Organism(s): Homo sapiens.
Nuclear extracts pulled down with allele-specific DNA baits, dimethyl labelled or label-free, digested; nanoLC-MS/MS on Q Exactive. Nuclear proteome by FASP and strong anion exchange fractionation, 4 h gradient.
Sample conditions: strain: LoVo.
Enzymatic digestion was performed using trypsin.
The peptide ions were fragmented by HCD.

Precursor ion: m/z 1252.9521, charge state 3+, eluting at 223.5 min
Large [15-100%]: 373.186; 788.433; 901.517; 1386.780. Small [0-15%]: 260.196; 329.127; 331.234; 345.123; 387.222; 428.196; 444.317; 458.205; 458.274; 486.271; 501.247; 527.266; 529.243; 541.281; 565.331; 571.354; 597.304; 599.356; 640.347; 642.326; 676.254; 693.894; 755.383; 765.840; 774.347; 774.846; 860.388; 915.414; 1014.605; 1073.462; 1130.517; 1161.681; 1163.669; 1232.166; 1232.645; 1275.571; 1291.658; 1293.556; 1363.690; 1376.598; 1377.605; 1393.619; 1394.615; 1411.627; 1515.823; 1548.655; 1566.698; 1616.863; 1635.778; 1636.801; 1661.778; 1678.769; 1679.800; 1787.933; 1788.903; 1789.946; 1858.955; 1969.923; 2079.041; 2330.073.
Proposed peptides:
1. LPAC(cam)VVDC(cam)GTGYTK(carb)LGYAGNTEPQFIIPSC(cam)IAIK - 99%
Mods: carbamidomethylation on C4, carbamidomethylation on C8, carbamylation on K14 and carbamidomethylation on C30 | Molecular formula: C166H262N42O51S3 | Calculated mass: 3755.8361 Da | Mass error: -0.4 ppm | Intensity explained: 83% | Bond coverage: 21 of 33 | From protein: Actin-related protein 3 (ACTR3, P61158) | Species: Homo sapiens | Residues whose order the peaks leave open: L1-V5, G9-T10, K14-L15, G16-Y17, G19-N20, P23-Q24, P28-C30, I33-K34
Labelled peaks: y7+ = 788.433; y12+ = 1386.780; y8+ = 901.517; internal PQF = 373.186; internal PQFI = 486.271; y10+ = 1161.681; internal PSC(cam)IA = 529.243; internal PSC(cam)IAI = 642.326; y9+ = 1014.605; y12++ = 693.894; internal PQFII = 599.356; b7+ = 755.383; b12+ = 1293.556; b6+ = 640.347; y16+ = 1787.933; b13+ = 1394.615; y3+ = 331.234; internal IPSC(cam) = 458.205; y14+ = 1616.863; internal PAC(cam)V = 428.196; internal PAC(cam)VV = 527.266; b15+ = 1678.769; y13+ = 1515.823; b14-NH3++ = 774.846; b5+ = 541.281; b11+ = 1130.517; b14-NH3+ = 1548.655; b10+ = 1073.462; y22++ = 1232.645; b13-H2O+ M+1 = 1377.605; internal PAC(cam) = 329.127; b13-H2O+ = 1376.598; y2+ = 260.196; internal PSC(cam) = 345.123; b14-H2O++ = 774.347; b15-NH3+ = 1661.778; y17+ = 1858.955; y4+ = 444.317; b12-H2O+ = 1275.571; b8+ = 915.414; y19+ = 2079.041; b18+ = 1969.923